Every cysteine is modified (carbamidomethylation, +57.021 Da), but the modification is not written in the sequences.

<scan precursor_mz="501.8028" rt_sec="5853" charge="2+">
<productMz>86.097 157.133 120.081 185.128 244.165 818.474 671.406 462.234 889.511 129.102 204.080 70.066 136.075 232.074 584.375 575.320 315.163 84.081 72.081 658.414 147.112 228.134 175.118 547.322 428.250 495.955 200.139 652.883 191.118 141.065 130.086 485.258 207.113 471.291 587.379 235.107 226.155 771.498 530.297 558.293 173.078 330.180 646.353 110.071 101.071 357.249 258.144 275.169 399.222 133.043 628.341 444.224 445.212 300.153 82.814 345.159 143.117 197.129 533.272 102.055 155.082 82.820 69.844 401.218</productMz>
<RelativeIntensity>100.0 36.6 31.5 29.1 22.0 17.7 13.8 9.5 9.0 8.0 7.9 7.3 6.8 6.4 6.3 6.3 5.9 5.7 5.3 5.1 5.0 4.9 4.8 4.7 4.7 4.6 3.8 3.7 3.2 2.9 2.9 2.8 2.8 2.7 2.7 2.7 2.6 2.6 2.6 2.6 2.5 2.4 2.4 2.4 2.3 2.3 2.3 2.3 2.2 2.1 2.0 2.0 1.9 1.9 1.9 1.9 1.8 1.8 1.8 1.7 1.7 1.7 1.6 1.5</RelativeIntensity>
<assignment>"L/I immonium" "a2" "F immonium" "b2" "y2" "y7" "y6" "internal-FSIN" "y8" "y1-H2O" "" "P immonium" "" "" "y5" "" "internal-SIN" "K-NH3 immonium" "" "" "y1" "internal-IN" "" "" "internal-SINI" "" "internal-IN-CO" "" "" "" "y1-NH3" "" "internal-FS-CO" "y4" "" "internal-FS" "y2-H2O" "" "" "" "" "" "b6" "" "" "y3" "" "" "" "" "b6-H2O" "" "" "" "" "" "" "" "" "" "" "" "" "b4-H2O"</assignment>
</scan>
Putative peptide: IAFSINIPK [99%]
Chemical formula: C48H79N11O12
Mass error: +0.1 ppm
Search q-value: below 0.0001
Protein: Succinate--CoA ligase [ADP-forming] subunit beta (sucC, A0ABN3Z9V8)

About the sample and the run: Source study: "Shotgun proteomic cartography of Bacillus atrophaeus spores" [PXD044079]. The sample originates from Bacillus atrophaeus ATCC 9372. Sample conditions: strain: ATCC 9372; material: spores; extract: SDS-PAGE single band, trypsin digest. Proteolysis was carried out with trypsin. Acquired on Q Exactive HF.